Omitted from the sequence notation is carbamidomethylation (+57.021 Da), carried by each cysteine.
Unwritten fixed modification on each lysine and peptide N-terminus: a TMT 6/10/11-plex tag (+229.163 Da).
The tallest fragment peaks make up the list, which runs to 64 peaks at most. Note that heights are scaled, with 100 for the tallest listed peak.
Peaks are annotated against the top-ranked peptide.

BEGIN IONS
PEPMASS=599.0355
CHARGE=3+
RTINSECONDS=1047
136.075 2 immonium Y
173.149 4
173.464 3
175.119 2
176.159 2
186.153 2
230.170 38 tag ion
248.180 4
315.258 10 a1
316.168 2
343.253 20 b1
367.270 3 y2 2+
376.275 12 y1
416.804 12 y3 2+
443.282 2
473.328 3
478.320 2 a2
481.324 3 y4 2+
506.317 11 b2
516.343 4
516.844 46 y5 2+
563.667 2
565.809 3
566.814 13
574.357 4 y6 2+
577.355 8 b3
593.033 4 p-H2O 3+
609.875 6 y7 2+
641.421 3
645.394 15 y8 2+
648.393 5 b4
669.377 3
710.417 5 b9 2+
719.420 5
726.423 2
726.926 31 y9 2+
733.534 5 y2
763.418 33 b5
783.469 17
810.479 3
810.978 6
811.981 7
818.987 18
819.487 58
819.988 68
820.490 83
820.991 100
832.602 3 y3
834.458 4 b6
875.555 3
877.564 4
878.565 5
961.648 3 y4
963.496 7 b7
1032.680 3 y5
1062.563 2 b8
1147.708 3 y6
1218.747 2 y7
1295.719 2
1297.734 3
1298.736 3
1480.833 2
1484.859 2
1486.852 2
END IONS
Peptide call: LYAADAEVKK (99%)
Calculated mass: 1794.0860 Da; Mass error: -0.7 ppm; Cleavages seen: 9 of 9; Source protein: Carbamoyl phosphate synthase arginine-specific large chain, mitochondrial (CTHT_0009410, G0S0B3); Protein's organism: Chaetomium thermophilum; Precursor neutral mass: 1794.085 Da; Stretches of unproven order: none

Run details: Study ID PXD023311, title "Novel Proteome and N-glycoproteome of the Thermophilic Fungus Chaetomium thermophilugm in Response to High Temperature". The origin of the sample is Thermochaetoides thermophila. Recorded for this sample: strain: CGMCC 3.17990; material: mycelium; medium: CCM medium; time: 3 days growth; temperature: 30, 50 and 55 °C mixed in one TMT set; fraction: 6. Protease used: trypsin. Instrument and fragmentation method: Q Exactive Plus, HCD.